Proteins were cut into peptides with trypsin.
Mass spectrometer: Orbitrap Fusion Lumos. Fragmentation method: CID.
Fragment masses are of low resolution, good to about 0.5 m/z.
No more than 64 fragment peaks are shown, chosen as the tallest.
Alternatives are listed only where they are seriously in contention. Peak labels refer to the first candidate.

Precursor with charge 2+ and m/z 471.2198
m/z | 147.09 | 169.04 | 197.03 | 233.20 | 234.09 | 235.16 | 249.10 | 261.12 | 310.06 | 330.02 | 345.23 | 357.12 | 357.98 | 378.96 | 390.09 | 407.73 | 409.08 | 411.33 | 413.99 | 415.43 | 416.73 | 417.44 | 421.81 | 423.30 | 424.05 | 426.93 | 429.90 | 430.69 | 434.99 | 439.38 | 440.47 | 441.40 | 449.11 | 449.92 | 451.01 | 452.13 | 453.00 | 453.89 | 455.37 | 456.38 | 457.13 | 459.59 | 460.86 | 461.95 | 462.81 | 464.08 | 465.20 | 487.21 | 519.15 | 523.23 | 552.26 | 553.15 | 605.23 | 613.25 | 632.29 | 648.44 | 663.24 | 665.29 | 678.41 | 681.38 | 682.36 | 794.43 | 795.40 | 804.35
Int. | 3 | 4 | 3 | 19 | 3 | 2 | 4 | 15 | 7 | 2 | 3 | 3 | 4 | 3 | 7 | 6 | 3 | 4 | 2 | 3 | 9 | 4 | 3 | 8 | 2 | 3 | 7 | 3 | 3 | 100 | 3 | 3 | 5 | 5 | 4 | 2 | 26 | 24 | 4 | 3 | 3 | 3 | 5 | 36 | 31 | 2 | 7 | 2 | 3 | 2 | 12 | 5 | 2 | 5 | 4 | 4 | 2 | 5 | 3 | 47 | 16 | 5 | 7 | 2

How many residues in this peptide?
The peptide has 7 residues.

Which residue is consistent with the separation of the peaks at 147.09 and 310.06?
Spacing 162.97 -> methionine (M) with dioxidation, residue mass 163.03.

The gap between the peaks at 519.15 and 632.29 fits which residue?
Gap of 113.14 observed, consistent with residue mass 113.08 for leucine or isoleucine (L/I).

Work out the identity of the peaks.
147.09: y1 | 233.20: a2 | 261.12: b2 | 310.06: y2 | 390.09: b3 | 423.30: y3 | 461.95: prec-H2O++ | 519.15: b4 | 552.26: y4 | 553.15: y4 iso1 | 632.29: b5 | 681.38: y5 | 682.36: y5 iso1 | 794.43: y6 | 795.40: b6

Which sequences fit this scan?
M(+15.99)LEEIM(+31.99)K 90%

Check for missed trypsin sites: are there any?
No missed cleavages.